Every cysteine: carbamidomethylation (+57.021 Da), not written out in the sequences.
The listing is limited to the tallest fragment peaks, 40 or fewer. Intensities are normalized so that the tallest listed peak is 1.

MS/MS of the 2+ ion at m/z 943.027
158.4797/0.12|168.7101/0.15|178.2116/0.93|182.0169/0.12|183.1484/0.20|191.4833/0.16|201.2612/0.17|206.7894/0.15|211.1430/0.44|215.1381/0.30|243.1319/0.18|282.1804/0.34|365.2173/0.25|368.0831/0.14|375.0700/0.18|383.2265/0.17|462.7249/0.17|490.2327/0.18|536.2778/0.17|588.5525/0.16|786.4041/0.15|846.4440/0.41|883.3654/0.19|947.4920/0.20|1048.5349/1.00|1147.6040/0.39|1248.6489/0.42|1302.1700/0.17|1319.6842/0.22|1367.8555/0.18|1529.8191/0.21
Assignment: EILPLATVTTPNLFEAR (confidence 99%)
Modifications: none
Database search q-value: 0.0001
Source protein: pyridoxal kinase (MSMEG_0464, A0QPP0)
Protein positions: 129-145
Measured neutral mass: 1884.039 Da
Peaks accounted for:
m/z 183.1484: internal-LP-CO
m/z 211.1430: internal-LP
m/z 215.1381: a2
m/z 243.1319: b2
m/z 282.1804: internal-PLA
m/z 383.2265: internal-PLAT
m/z 846.4440: y7
m/z 947.4920: y8
m/z 1048.5349: y9
m/z 1147.6040: y10
m/z 1248.6489: y11
m/z 1319.6842: y12
m/z 1529.8191: y14

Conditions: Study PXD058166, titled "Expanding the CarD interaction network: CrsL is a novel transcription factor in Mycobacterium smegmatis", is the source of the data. Sampled organism(s): Mycolicibacterium smegmatis. Proteolysis: trypsin. For these measurements the instrument was Orbitrap Fusion Lumos and fragmentation was done by HCD.